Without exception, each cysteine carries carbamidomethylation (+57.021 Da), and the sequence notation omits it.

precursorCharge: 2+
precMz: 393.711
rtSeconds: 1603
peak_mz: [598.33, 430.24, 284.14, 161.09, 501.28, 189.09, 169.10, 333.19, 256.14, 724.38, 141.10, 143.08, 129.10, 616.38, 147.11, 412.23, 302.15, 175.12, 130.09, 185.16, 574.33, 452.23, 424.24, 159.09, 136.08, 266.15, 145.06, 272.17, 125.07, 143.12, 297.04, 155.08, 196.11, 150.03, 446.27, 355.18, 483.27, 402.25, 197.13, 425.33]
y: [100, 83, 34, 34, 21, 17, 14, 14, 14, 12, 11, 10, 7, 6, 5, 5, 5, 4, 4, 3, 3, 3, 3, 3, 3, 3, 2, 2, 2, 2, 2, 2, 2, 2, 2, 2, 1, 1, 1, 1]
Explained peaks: {"147.11": "y1", "333.19": "y2", "430.24": "y3", "501.28": "y4", "598.33": "y5", "189.09": "b2", "129.10": "y1-H2O", "130.09": "y1-NH3", "412.23": "y3-H2O", "483.27": "y4-H2O", "161.09": "a2", "141.10": "PA-CO internal", "169.10": "PA internal", "256.14": "PW-CO internal", "266.15": "PAP internal", "284.14": "PW internal", "355.18": "APW internal", "452.23": "PAPW internal", "159.09": "imm. W"}
Rank 1: TSPAPWK - 0.99
PTMs: none
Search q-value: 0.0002
Neutral mass: 785.407 Da
Order taken from the database: T1-S2

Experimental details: Species in the dataset: Homo sapiens and Mus musculus. Enzyme used for proteolysis: trypsin. The data come from Q Exactive.